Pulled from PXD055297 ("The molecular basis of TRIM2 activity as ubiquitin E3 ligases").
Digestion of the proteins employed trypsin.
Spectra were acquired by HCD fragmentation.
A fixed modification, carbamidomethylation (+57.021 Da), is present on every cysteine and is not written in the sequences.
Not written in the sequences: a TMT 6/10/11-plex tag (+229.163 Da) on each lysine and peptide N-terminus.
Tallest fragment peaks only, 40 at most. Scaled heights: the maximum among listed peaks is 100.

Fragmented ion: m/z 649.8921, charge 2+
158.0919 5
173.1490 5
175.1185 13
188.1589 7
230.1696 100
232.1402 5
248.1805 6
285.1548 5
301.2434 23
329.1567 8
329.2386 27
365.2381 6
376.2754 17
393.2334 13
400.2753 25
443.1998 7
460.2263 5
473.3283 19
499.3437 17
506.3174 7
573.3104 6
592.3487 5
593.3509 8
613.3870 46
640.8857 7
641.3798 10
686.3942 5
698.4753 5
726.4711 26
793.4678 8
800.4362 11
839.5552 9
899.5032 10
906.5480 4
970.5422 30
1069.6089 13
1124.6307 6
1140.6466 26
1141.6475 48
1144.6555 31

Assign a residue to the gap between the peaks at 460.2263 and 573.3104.
The residue mass of leucine or isoleucine (L/I) is 113.0841, which matches the gap of 113.0841.

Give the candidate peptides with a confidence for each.
VAVNILNNGR
Estimated probability: 0.99

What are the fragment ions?
158.09 = y1-NH3+, 175.12 = y1+, 230.17 = tag ion, 232.14 = y2+, 285.15 = int AVN, 301.24 = a1+, 329.16 = y3-NH3+, 329.24 = b1+, 400.28 = b2+, 443.20 = y4-NH3+, 460.23 = y4+, 499.34 = b3+, 573.31 = y5+, 613.39 = b4+, 640.89 = prec-H2O++, 641.38 = prec-NH3++, 686.39 = y6+, 698.48 = a5+, 726.47 = b5+, 800.44 = y7+, 839.56 = b6+, 899.50 = y8+, 970.54 = y9+

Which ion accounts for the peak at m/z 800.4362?
Assignment for m/z 800.4362: y7+, i.e. the last 7 residues (NILNNGR), charge 1+.

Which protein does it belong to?
Very long-chain specific acyl-CoA dehydrogenase, mitochondrial (Acadvl, P50544, Mus musculus), residues 333 to 342.

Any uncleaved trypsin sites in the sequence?
No missed cleavages.

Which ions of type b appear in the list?
b1, b2, b3, b4, b5 and b6.